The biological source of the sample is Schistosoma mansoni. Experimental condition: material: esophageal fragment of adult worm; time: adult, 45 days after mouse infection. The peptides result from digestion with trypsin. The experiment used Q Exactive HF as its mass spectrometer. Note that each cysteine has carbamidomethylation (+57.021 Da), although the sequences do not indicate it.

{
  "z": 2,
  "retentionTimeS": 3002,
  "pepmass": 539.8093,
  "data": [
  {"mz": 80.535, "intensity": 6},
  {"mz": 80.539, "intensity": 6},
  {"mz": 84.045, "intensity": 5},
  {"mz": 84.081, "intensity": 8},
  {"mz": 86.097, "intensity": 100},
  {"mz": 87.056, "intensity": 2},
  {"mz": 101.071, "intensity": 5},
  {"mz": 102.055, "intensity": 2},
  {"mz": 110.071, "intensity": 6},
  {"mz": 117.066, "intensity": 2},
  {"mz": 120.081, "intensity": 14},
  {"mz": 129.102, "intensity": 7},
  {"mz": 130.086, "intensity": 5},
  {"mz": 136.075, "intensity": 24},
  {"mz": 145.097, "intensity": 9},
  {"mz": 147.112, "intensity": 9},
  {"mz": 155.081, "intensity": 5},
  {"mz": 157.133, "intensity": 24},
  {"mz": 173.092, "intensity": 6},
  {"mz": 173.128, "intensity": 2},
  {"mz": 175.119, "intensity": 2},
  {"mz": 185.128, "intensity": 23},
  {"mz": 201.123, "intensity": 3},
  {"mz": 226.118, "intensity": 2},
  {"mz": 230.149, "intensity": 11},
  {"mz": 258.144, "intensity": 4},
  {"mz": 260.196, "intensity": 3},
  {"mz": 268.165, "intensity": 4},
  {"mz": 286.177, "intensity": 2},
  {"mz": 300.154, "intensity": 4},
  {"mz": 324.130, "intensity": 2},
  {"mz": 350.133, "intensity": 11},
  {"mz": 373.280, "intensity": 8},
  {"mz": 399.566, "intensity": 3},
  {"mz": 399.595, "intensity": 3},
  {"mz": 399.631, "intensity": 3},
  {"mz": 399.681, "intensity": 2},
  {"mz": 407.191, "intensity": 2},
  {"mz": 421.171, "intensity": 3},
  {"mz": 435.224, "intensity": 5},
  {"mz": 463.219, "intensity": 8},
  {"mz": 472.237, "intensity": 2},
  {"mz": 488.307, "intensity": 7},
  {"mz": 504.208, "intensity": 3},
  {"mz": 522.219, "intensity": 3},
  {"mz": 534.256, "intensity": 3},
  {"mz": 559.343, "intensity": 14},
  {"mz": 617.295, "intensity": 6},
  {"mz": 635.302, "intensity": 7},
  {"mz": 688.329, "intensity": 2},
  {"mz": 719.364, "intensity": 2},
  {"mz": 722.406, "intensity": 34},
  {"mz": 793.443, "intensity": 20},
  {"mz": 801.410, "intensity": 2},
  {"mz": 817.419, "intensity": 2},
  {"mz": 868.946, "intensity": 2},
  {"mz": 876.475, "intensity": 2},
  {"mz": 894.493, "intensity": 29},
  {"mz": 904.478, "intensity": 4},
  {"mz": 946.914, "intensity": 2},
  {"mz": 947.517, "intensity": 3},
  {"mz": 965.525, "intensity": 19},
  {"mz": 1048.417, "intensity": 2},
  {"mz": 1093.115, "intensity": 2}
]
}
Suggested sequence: IATAYADLIK 99%
Elemental formula: C50H83N11O15; Monoisotopic mass: 1077.6070 Da; Error: -2.7 ppm; Explained intensity: 75%; Cleavages seen: 9 of 9; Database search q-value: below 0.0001; Residues the ladder does not order: none
Fragment assignments: {"y1": 147.112, "y2": 260.196, "y3": 373.280, "y4": 488.307, "y5": 559.343, "y6": 722.406, "y7": 793.443, "y8": 894.493, "y9": 965.525, "b2": 185.128, "b3": 286.177, "y1-H2O": 129.102, "y1-NH3": 130.086, "y8-H2O": 876.475, "y9-H2O": 947.517, "b3-H2O": 268.165, "b7-H2O": 688.329, "b8-H2O": 801.410, "a2": 157.133, "int. AT-CO": 145.097, "int. AT-H2O": 155.081, "int. AT": 173.092, "int. ADL": 300.154, "int. YAD": 350.133, "int. ATAY": 407.191, "int. AYAD": 421.171, "int. YADL": 463.219, "immonium K-NH3": 84.081, "immonium L/I": 86.097, "immonium Y": 136.075}